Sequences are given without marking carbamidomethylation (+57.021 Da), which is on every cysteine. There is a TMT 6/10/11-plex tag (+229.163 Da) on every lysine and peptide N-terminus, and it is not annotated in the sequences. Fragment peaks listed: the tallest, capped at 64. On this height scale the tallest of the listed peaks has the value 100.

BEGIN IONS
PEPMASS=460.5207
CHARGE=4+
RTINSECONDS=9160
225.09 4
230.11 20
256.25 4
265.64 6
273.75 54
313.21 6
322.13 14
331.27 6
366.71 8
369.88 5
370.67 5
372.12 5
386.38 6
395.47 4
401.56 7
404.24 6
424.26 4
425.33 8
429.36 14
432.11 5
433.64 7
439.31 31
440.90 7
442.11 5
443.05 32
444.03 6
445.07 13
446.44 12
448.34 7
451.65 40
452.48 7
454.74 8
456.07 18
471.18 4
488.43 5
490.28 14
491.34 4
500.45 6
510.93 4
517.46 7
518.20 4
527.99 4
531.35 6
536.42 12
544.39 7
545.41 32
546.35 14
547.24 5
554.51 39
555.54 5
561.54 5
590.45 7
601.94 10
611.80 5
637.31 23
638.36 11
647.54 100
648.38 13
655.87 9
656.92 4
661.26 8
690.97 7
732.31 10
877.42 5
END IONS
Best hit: FLFLKADSHFR (99%)
Monoisotopic mass: 1838.0609 Da; Share of listed intensity explained: 50%; Backbone bonds with an ion: 8 of 10
Interpreted peaks:
322.13  y2
230.11  y3²⁺
273.75  y4²⁺
661.26  y5
331.27  y5²⁺
732.31  y6
366.71  y6²⁺
545.41  y7²⁺
601.94  y8²⁺
490.28  b2
637.31  b3
554.51  b5²⁺
647.54  b7²⁺
690.97  b8²⁺
536.42  y7-H2O²⁺
456.07  precursor-H2O⁴⁺
491.34  b2 iso1
638.36  b3 iso1

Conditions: The sample comes from Rattus norvegicus. Sample conditions: strain: Han Wistar (RjHan:WI); time: 12 weeks on diet; diet: CDAA and CSAA animals mixed in one TMT plex. For digestion, trypsin was used. The instrument in this experiment was Orbitrap Fusion Lumos; ions were fragmented by CID. Fragment tolerance: 0.5 m/z.